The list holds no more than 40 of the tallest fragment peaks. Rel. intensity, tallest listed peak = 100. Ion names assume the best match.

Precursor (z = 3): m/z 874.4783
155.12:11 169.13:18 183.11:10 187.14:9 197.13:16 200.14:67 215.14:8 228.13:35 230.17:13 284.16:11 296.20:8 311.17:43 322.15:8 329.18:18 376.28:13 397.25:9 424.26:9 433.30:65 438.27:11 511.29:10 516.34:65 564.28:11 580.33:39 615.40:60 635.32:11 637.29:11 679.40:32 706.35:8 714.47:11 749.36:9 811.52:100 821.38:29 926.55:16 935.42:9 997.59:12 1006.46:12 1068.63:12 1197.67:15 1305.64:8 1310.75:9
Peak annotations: 376.28 y1+, 433.30 y2+, 580.33 y3+, 679.40 y4+, 438.27 y6++, 228.13 b2+, 329.18 b3+, 516.34 y3-CH4SO+, 615.40 y4-CH4SO+, 714.47 y5-CH4SO+, 811.52 y6-CH4SO+, 926.55 y7-CH4SO+, 997.59 y8-CH4SO+, 1068.63 y9-CH4SO+, 1197.67 y10-CH4SO+, 1310.75 y11-CH4SO+, 311.17 b3-H2O+, 424.26 b4-H2O+, 511.29 b5-H2O+, 200.14 a2+, 169.13 int PV-CO, 187.14 int IT-CO, 197.13 int PV, 215.14 int IT, 296.20 int PVV, 322.15 int PSH, 564.28 int PSHLE, 635.32 int PSHLEA, 230.17 intact tag
Assignment: NITLSLVANPSHLEAADPVVM(+15.99)GK(+229.16)
ID confidence: fairly high
Mods: oxidation on M21 and a TMT 6/10/11-plex tag on K23
Calculated mass: 2620.4097 Da
Precursor error: +1.3 ppm
Explained intensity: 86%
Bonds covered: 7 of 22
Taxon: Mus musculus
Observed mass: 2620.413 Da
Residues whose order the peaks leave open: N1-I2, L4-D17, P18-V19

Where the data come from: The sample material stems from Mus musculus. Sample conditions: run type: fraction series; material: liver; genotype: Hlcs floxed; time: 24 h fasted; tmt mix: eGFP-injected control and iCre-injected Hlcs liver knockout; fraction: 1. The proteins had been digested by trypsin. Recorded with HCD fragmentation (instrument: Orbitrap Fusion Lumos).